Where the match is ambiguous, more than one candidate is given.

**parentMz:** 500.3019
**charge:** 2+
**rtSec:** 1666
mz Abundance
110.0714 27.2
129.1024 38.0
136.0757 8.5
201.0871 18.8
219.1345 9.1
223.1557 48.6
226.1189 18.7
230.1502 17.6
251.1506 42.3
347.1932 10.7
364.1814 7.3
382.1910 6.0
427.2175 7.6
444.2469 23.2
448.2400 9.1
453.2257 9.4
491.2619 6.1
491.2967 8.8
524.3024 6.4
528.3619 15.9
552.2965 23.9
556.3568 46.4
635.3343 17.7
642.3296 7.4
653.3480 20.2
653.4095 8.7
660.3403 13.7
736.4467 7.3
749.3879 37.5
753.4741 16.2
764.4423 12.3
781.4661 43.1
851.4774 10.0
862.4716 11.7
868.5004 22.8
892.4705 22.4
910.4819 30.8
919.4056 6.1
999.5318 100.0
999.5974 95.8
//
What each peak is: 219.1345: y2, 347.1932: y3, 444.2469: y4, 556.3568: b5, 653.4095: b6, 781.4661: b7, 868.5004: b8, 427.2175: y4-NH3, 764.4423: b7-NH3, 851.4774: b8-NH3, 528.3619: a5, 753.4741: a7, 491.2967: p-H2O 2+, 999.5974: p
Top hit: TRKAVPQSL, probability 0.99
Modifications: none; Formula: C43H78N14O13; Monoisotopic mass: 998.5873 Da; Error: +2.0 ppm; Bonds covered: 4 of 8; Residues whose order the peaks leave open: T1-V5

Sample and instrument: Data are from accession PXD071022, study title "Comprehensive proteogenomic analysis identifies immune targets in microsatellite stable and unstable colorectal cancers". Organism(s): Homo sapiens. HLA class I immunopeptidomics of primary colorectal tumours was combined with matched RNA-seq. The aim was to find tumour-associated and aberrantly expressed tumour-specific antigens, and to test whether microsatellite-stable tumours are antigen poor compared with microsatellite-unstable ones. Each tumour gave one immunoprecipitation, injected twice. Experimental condition: material: primary tumor tissue (colon); clinical group: colorectal adenocarcinoma; extract: HLA class I peptides (W6/32 immunoprecipitation). Note that the peptides were measured with no protease digestion. Tandem mass spectra were obtained on Orbitrap Ascend.